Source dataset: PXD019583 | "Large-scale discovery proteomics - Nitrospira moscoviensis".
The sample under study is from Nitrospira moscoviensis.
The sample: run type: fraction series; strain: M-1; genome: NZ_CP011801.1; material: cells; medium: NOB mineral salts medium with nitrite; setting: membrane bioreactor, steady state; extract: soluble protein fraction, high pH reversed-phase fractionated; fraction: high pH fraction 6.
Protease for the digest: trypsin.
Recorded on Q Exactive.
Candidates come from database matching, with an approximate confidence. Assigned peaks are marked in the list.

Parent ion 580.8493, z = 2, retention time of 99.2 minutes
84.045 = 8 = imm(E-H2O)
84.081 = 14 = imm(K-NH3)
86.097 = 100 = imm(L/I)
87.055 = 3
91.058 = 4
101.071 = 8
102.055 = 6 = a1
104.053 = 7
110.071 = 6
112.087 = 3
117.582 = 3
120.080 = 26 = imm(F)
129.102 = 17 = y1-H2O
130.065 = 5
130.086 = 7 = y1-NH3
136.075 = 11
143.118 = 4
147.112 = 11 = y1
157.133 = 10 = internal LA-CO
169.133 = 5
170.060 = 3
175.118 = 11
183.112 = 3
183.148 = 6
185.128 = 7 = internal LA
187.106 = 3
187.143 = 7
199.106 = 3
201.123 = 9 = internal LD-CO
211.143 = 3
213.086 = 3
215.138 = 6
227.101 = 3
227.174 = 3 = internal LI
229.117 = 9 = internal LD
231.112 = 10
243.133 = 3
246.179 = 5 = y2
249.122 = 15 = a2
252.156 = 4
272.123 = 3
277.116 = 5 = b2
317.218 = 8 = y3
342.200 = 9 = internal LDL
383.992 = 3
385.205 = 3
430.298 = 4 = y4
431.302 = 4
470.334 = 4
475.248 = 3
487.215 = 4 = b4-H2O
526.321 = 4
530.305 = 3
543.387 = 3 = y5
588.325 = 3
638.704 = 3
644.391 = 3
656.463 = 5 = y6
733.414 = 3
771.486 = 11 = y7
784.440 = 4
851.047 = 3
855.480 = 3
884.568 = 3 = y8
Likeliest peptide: EFLDLILAVK
Assignment confidence: 99%
Modifications: none
Elemental formula: C56H93N11O15
Calculated mass: 1159.6853 Da
Explained intensity: 63%
Protein match: Gamma-glutamyl phosphate reductase (proA, A0A0K2GFW8)
Organism: Nitrospira moscoviensis
Observed mass: 1159.684 Da
Stretches of unproven order: E1-F2